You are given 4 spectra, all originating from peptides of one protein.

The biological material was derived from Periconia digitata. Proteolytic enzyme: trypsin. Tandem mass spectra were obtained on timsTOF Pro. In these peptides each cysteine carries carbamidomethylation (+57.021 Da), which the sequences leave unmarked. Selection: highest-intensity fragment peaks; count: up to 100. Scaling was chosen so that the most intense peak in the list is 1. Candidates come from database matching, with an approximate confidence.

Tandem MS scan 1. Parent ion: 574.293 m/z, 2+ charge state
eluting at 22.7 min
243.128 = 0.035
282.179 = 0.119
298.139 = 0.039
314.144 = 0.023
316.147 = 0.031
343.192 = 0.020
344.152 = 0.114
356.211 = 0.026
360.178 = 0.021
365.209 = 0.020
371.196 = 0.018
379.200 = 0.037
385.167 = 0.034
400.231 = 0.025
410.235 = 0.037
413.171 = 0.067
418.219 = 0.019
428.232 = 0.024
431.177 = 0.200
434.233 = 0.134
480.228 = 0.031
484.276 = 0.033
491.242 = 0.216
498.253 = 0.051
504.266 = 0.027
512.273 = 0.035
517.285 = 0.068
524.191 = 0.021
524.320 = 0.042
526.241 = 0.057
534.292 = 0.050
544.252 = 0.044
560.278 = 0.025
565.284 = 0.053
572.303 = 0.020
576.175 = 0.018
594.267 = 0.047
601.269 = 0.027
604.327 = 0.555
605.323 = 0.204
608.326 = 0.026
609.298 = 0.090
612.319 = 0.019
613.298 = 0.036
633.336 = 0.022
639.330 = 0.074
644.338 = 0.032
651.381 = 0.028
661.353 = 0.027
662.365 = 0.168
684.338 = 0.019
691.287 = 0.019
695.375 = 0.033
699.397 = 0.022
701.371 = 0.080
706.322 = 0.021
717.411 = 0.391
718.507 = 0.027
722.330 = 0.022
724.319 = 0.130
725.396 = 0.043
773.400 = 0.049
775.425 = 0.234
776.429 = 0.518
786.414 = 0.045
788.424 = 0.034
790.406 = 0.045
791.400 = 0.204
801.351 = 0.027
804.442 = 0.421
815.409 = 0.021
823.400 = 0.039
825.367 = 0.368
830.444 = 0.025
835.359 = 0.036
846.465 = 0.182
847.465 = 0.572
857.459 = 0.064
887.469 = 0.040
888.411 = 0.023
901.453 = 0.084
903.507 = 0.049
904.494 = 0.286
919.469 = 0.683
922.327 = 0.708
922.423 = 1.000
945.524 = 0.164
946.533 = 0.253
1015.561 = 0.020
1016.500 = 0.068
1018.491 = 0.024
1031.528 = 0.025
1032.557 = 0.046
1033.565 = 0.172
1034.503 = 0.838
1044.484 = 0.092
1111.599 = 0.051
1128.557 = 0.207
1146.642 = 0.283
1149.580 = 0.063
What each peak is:
491.242 y4
604.327 y5 +L
717.411 y6 +L
804.442 y7 +S
919.469 y8 +D
1034.503 y9 +D
344.152 b3 +LDD
431.177 b4 +S
544.252 b5 +L
699.397 y6-H2O
901.453 y8-H2O
1016.500 y9-H2O
413.171 b4-H2O
526.241 b5-H2O
639.330 b6-H2O
316.147 a3
565.284 precursor-H2O(2+)
484.276 internal LLEQ
Rank 1: LDDSLLEQSK, 0.99
Another precursor seems to contribute: ISVAGITSGNVK [z=2] - y6 605.323, y8 775.425, y9 846.465, y11 1032.557

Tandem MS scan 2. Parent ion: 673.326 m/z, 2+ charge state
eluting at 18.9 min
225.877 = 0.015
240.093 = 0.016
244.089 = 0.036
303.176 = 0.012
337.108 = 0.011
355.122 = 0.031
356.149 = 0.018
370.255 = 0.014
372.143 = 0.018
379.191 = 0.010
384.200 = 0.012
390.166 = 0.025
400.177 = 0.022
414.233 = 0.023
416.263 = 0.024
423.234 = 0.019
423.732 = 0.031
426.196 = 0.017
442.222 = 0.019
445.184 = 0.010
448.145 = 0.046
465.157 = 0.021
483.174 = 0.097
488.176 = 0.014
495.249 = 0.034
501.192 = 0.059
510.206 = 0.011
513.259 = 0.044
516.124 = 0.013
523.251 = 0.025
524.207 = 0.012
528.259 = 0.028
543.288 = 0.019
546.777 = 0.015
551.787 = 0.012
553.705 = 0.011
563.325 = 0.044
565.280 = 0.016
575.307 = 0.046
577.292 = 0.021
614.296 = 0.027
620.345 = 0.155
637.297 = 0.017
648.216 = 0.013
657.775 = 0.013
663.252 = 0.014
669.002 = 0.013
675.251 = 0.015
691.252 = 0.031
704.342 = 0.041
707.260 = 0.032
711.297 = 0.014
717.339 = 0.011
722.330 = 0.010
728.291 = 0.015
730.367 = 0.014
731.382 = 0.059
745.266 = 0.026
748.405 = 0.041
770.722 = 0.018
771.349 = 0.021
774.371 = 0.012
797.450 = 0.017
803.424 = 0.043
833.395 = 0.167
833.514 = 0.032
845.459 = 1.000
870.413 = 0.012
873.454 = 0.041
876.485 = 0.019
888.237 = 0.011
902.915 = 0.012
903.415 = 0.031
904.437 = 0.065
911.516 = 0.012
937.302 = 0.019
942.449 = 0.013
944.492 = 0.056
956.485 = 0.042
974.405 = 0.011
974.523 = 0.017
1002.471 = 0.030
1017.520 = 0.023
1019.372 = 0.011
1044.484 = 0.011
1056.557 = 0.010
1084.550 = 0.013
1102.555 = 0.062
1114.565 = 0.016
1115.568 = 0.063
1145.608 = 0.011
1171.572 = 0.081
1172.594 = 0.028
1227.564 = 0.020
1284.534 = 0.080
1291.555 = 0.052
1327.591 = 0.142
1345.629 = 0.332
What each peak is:
303.176 y2 +QR
416.263 y3 +L
563.325 y4 +F
620.345 y5 +G
748.405 y6 +Q
845.459 y7 +P
423.234 y7(2+)
1102.555 y9 +EQ
551.787 y9(2+)
244.089 b2 +EN
501.192 b4 +EQ
731.382 y6-NH3
956.485 y8-NH3
1084.550 y9-H2O
355.122 b3-H2O
483.174 b4-H2O
543.288 internal PQGFL
Rank 1: ENEQPQGFLQR, 0.99

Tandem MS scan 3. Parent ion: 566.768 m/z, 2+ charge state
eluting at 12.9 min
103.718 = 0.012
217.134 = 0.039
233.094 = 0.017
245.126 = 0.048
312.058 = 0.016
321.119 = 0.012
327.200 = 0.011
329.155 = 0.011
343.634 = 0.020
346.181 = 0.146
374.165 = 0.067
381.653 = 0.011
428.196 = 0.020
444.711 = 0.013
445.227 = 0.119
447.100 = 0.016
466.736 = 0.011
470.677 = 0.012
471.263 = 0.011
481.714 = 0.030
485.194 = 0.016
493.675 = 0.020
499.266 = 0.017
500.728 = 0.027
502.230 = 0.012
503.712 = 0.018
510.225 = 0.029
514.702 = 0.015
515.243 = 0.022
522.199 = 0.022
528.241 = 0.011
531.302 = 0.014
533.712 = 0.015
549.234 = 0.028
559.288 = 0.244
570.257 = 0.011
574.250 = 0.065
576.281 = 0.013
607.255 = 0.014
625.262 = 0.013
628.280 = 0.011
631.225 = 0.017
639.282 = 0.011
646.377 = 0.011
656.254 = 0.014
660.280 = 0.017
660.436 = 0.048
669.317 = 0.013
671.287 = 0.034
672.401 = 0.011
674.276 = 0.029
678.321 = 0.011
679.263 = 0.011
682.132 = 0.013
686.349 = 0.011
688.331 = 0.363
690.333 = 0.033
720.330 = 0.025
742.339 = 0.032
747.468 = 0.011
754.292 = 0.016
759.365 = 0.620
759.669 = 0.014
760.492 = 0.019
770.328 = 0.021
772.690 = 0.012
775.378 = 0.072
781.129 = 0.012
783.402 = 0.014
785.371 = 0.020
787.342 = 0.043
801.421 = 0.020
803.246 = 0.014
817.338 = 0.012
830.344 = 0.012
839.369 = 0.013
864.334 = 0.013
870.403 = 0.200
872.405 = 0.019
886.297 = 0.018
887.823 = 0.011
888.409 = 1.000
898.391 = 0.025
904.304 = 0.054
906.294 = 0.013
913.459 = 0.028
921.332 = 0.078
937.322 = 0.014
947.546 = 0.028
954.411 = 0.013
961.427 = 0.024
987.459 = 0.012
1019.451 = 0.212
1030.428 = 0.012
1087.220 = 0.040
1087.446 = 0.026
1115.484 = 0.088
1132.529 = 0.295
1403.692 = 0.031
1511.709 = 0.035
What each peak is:
346.181 y4
559.288 y6 +NV
688.331 y7 +E
759.365 y8 +A
888.409 y9 +E
444.711 y9(2+)
1019.451 y10 +M
510.225 y10(2+)
245.126 b2 +LM
374.165 b3 +E
574.250 b5 +AE
329.155 y4-NH3
742.339 y8-NH3
870.403 y9-H2O
770.328 b7-NH3
217.134 a2
1132.529 precursor
Rank 1: LMEAENVGGGR, 0.99

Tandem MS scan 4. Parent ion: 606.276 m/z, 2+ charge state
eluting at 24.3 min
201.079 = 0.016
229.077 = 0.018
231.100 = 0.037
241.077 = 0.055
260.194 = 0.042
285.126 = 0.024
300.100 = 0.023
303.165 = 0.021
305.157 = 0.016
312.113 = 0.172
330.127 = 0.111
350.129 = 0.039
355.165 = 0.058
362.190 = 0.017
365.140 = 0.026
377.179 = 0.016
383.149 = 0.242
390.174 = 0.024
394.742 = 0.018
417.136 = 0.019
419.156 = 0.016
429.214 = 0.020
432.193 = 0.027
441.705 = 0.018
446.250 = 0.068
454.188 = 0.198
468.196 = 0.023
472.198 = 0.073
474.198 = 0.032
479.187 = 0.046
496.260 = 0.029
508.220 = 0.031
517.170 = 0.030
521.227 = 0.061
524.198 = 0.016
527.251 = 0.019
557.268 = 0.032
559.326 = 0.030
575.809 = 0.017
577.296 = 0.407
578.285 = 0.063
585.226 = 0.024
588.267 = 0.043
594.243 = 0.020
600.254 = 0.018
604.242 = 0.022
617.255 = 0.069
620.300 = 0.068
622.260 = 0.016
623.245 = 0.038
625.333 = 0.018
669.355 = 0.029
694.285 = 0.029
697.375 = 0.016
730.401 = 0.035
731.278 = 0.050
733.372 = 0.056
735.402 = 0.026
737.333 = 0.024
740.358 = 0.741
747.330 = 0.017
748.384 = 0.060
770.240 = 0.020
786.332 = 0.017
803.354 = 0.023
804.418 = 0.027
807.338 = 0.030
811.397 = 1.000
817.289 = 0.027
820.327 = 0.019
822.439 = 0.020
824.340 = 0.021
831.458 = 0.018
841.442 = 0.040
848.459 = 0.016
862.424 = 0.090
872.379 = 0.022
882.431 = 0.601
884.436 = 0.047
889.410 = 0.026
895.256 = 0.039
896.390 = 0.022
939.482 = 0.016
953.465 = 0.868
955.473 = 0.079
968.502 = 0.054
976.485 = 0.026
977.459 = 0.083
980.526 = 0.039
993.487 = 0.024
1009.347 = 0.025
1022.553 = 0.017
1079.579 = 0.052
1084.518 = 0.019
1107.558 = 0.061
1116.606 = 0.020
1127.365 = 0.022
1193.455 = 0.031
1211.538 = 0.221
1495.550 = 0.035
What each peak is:
260.194 y2 +LK
577.296 y5 +MAD
740.358 y6 +Y
811.397 y7 +A
882.431 y8 +A
953.465 y9 +A
330.127 b3 +EEA
472.198 b5 +AA
241.077 b2-H2O
312.113 b3-H2O
383.149 b4-H2O
454.188 b5-H2O
617.255 b6-H2O
377.179 internal AAAY
Rank 1: EEAAAYMADLK, 0.99

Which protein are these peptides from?
Uncharacterized protein (PDIGIT_LOCUS8572, A0A9W4UGG6).

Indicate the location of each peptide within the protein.
EEAAAYMADLK (99-109), LDDSLLEQSK (133-142), LMEAENVGGGR (288-298), ENEQPQGFLQR (438-448).

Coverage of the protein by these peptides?
They account for 43 of the protein's 665 residues (6%).